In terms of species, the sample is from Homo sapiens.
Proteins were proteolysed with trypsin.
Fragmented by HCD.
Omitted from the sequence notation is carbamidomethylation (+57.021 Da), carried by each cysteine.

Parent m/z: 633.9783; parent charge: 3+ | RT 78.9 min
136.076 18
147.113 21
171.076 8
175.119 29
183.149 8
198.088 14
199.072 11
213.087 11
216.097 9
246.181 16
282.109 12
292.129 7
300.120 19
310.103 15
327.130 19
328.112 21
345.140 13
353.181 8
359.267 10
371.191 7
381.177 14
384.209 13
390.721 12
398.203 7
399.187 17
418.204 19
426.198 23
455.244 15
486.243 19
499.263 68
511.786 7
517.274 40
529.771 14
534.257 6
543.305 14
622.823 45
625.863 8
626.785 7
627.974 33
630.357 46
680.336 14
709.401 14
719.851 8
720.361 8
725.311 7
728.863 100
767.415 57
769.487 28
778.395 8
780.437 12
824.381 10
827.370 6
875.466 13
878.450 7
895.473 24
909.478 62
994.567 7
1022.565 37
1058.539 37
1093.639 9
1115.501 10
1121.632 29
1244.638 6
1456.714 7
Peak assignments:
- y1, 175.119
- y3, 418.204
- y4, 517.274
- y5, 630.357
- y6, 767.415
- y6 2+, 384.209
- y7, 895.473
- y8, 1058.539
- y8 2+, 529.771
- y10, 1244.638
- y10 2+, 622.823
- y11 2+, 680.336
- y12, 1456.714
- y12 2+, 728.863
- y13 2+, 778.395
- b2, 216.097
- b3, 345.140
- y4-H2O, 499.263
- y7-NH3, 878.450
- y12-H2O 2+, 719.851
- b2-H2O, 198.088
- b2-NH3, 199.072
- b3-H2O, 327.130
- b3-NH3, 328.112
- b4-H2O, 426.198
- b7-H2O, 725.311
- b8-H2O, 824.381
- b10-H2O, 1115.501
- b11-H2O 2+, 626.785
- prec-H2O 3+, 627.974
- internal PD, 213.087
- internal PDS-H2O, 282.109
- internal YQ, 292.129
- internal PDS, 300.120
- internal VPDS, 399.187
- immonium Y, 136.076
Putative IDs: {"QSEVPDSVYQHLVQDR": "firm, 99%"}
Formula: C81H126N24O29
Calculated mass: 1898.9123 Da
Cleavages seen: 12 of 15
Protein: Arginine-glutamic acid dipeptide repeats protein (RERE, Q9P2R6)
Position in protein: 190-205
Observed mass: 1898.913 Da
Order taken from the database: Q1-S2, S7-V8, Q14-D15